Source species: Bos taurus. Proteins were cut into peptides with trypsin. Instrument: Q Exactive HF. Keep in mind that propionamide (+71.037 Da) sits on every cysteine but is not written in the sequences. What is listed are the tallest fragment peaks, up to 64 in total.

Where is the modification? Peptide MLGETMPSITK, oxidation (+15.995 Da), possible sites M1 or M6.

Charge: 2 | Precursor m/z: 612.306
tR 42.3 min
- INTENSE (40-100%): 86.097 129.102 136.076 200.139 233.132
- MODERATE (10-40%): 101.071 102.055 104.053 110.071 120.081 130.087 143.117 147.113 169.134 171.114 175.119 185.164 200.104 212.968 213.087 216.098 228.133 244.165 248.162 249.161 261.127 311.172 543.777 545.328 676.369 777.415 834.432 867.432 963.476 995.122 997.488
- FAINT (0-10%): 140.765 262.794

The residue carrying it is M1: M(ox)LGETMPSITK. It is M1, and not M6, that fits b2 at 261.127, y7 at 777.415 and y9 at 963.476.

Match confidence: 99%
Identified fragments:
- imm L/I, 86.097
- a2, 233.132
- y1-H2O, 129.102
- y9, 963.476
- y5, 545.328
- y1, 147.113
- b2, 261.127
- y7, 777.415
- y1-NH3, 130.087
- imm E, 102.055
- imm M, 104.053
- y6, 676.369
- y2, 248.162